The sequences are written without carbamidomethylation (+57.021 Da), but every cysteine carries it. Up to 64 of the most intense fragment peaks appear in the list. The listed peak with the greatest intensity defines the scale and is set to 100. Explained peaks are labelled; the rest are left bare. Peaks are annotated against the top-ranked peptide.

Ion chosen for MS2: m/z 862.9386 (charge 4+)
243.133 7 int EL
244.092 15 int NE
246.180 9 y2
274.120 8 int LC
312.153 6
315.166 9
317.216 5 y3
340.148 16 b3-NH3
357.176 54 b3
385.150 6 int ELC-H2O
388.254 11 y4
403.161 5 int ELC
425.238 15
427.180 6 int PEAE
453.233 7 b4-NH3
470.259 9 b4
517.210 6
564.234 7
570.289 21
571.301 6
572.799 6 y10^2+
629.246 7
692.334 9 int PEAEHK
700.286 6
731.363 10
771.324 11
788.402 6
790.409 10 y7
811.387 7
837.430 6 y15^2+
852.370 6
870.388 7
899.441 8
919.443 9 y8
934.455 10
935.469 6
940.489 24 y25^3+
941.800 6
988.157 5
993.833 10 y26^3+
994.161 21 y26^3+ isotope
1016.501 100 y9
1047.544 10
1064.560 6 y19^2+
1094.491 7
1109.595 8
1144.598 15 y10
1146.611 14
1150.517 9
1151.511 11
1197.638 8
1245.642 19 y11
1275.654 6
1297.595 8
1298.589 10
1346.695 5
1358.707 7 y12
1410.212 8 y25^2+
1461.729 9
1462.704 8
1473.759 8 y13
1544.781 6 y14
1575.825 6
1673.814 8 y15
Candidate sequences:
- LNELCPEAEHKLEIVEADLTKPESWEAAVK (0.98)
Modifications: only the fixed ones; Molecular formula: C152H242N38O51S; Monoisotopic mass: 3447.7232 Da; Backbone bonds with an ion: 16 of 29; From protein: NAD-dependent epimerase/dehydratase domain-containing protein (MEDL_32712, A0A8S3SEA7); Precursor neutral mass: 3447.725 Da; Residues the ladder does not order: L1-E3, P6-K11, L12-V15, S24-E26, V29-K30

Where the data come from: Source organism: Mytilus edulis. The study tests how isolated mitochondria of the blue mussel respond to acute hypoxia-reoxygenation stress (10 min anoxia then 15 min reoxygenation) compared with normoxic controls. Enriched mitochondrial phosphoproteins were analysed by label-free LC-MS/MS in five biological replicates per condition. Experimental condition: material: digestive gland mitochondria; extract: phosphoprotein enrichment; treatment: normoxic control. The digesting enzyme was trypsin. For these measurements the instrument was Q Exactive.